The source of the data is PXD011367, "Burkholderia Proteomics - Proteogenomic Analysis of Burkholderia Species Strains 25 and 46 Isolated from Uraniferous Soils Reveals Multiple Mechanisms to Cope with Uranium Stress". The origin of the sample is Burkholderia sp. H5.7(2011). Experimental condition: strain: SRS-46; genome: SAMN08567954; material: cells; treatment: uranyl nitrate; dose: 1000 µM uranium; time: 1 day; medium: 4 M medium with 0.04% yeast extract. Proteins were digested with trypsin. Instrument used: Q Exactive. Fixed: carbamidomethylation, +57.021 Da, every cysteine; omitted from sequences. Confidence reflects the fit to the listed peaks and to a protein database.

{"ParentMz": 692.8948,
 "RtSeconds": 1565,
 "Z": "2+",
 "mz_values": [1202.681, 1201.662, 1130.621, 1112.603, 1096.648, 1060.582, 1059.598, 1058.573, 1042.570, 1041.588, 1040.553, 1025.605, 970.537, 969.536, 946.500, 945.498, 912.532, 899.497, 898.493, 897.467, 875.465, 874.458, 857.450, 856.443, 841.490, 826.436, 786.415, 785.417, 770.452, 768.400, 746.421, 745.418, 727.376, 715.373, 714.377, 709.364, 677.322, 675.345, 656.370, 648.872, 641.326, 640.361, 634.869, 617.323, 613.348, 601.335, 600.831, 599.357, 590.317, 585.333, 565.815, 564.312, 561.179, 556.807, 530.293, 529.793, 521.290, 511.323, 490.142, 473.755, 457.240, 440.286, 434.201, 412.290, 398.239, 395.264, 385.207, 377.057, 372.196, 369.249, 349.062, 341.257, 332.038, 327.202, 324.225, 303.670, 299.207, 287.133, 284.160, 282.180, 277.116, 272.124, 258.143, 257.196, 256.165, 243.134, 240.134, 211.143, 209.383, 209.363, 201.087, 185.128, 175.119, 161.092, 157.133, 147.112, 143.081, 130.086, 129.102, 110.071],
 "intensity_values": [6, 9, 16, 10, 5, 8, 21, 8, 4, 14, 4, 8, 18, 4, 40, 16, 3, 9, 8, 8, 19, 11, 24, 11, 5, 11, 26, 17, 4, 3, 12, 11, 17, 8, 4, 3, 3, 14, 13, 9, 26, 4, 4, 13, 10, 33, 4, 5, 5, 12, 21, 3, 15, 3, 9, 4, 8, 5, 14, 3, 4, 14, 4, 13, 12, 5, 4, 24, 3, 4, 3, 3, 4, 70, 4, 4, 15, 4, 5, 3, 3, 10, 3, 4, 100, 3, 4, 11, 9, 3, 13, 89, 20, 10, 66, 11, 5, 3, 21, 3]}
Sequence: ALAALAEKKQAEAA
P(correct): 99%
Molecular formula: C60H105N17O20; Calculated mass: 1383.7722 Da; Explained intensity: 41%; Bonds covered: 8 of 13; Measured neutral mass: 1383.775 Da; Order taken from the database: A1-L2, K9-E12
Assignments:
161.092,y2+
617.323,y6+
745.418,y7+
874.458,y8+
945.498,y9+
1058.573,y10+
529.793,y10++
600.831,y12++
185.128,b2+
256.165,b3+
327.202,b4+
440.286,b5+
511.323,b6+
640.361,b7+
143.081,y2-H2O+
272.124,y3-H2O+
856.443,y8-H2O+
157.133,a2+
299.207,a4+
412.290,a5+
201.087,AE internal
240.134,EK-H2O internal
257.196,KK internal
258.143,EK internal
369.249,LAAL internal
385.207,ALAE internal
457.240,KQAE internal